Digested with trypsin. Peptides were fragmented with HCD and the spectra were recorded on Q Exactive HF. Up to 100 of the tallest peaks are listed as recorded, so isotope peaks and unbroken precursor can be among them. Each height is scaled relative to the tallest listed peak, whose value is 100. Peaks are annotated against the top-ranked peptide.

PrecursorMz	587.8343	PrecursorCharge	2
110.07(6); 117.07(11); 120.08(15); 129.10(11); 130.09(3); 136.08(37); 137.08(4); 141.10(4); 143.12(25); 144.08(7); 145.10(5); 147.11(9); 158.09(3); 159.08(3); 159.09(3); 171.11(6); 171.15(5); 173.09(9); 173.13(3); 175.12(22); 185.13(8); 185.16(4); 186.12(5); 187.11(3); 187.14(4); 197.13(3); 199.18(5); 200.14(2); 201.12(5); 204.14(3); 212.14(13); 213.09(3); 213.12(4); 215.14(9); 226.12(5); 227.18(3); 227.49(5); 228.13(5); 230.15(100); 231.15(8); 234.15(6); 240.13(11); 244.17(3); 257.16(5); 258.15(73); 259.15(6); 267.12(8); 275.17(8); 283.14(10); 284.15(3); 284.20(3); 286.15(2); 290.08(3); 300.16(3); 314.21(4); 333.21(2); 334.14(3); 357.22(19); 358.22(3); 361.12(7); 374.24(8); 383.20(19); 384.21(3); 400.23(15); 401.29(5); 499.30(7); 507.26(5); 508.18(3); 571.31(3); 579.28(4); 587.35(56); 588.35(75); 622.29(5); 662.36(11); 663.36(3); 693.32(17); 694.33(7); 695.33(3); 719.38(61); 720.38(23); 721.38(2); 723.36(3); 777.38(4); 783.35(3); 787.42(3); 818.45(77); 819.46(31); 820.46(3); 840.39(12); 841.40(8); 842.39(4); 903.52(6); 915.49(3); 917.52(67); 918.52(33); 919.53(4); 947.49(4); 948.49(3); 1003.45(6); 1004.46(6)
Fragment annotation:
ion	m/z
a1	117.07
Imm-Y	136.08
Imm-Y iso1	137.08
y1-NH3	158.09
y1	175.12
int. VP	197.13
int. PQ	226.12
a2	230.15
a2 iso1	231.15
b2-H2O	240.13
b2	258.15
b2 iso1	259.15
y2-NH3	286.15
b3	357.22
b3 iso1	358.22
y3-NH3	383.20
y3-NH3 iso1	384.21
y3	400.23
y4	499.30
y5	662.36
y5 iso1	663.36
y6	719.38
y6 iso1	720.38
y6 iso2	721.38
y7	818.45
y7 iso1	819.46
y7 iso2	820.46
y8	917.52
y8 iso1	918.52
y8 iso2	919.53
Interpretation: (cam)-SLVVGYVPQR
Probability correct: 0.70
Measured neutral mass: 1173.654 Da